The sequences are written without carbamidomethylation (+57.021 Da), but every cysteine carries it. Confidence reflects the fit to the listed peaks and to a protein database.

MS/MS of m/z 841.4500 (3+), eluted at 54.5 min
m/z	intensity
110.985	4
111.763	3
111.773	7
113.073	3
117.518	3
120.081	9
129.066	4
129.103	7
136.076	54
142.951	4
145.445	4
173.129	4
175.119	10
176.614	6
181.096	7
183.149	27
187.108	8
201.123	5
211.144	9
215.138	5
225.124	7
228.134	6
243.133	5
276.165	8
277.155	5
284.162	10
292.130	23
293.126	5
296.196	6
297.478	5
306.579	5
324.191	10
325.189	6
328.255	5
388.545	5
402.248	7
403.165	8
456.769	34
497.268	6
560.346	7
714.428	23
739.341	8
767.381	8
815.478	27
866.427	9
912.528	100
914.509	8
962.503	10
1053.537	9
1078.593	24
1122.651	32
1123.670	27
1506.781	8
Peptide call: LAQQYYLVYQEPIPTAQLVQR isolated at M+1
Match probability: 45%
Lower-ranked matches: LAQQYYLVYQ(deam)EPIPTAQLVQR (prob. 35%); something else (prob. 20%)
Neutral mass: 2521.328 Da (M+1 peak)
Peaks accounted for (top candidate): [(175.119, "y1"), (402.248, "y3"), (714.428, "y6"), (815.478, "y7"), (912.528, "y8"), (456.769, "y8^2"), (767.381, "b6"), (962.503, "b8-NH3"), (183.149, "internal PI-CO"), (211.144, "internal PI"), (228.134, "internal VQ"), (277.155, "internal YL"), (292.130, "internal QY"), (136.076, "imm(Y)")]

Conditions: This one is from Homo sapiens. Proteins were proteolysed with trypsin. Peptide fragmentation: HCD.